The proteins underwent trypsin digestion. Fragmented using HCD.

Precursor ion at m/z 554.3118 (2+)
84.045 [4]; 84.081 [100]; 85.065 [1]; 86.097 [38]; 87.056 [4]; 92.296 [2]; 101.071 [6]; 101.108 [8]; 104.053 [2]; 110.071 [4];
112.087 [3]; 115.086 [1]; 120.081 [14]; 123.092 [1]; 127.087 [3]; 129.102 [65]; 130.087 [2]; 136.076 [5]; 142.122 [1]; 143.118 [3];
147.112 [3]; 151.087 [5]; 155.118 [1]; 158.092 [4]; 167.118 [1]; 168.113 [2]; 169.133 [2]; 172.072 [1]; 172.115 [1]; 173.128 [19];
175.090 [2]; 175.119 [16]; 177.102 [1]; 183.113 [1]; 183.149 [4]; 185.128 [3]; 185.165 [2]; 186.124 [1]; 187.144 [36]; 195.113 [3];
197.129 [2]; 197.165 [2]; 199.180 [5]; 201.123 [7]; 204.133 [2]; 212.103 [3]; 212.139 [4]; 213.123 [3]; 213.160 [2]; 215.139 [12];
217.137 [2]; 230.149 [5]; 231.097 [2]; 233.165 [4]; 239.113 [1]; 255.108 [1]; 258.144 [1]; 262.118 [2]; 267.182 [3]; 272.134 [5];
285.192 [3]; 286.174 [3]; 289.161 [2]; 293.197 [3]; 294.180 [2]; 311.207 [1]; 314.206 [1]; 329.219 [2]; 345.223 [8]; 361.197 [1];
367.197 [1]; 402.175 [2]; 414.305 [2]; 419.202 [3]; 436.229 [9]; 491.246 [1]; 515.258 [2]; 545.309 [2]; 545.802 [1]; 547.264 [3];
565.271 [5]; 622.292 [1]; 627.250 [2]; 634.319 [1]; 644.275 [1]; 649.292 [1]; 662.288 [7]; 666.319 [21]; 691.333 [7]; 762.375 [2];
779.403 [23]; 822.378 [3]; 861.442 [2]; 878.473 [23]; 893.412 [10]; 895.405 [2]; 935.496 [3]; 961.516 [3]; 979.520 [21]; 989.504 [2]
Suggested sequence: KTVLTEFNR
Conf.: 0.99
Mass error: +0.6 ppm; Bond coverage: 8 of 8; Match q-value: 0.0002; Residues the ladder does not order: none
Labelled peaks: 84.05 = immonium E-H2O, 84.08 = immonium K-NH3, 86.10 = immonium L/I, 87.06 = immonium N, 101.11 = a1, 112.09 = immonium R-NH3, 120.08 = immonium F, 158.09 = y1-NH3, 175.12 = y1, 212.14 = b2-H2O, 213.12 = b2-NH3, 230.15 = b2, 272.13 = y2-NH3, 289.16 = y2, 311.21 = b3-H2O, 314.21 = int(TVL), 329.22 = b3, 419.20 = y3-NH3, 436.23 = y3, 491.25 = int(LTEF), 545.31 = p-H2O(2+), 545.80 = p-NH3(2+), 547.26 = y4-H2O, 565.27 = y4, 649.29 = y5-NH3, 666.32 = y5, 762.38 = y6-NH3, 779.40 = y6, 861.44 = y7-NH3, 878.47 = y7, 961.52 = y8-H2O, 979.52 = y8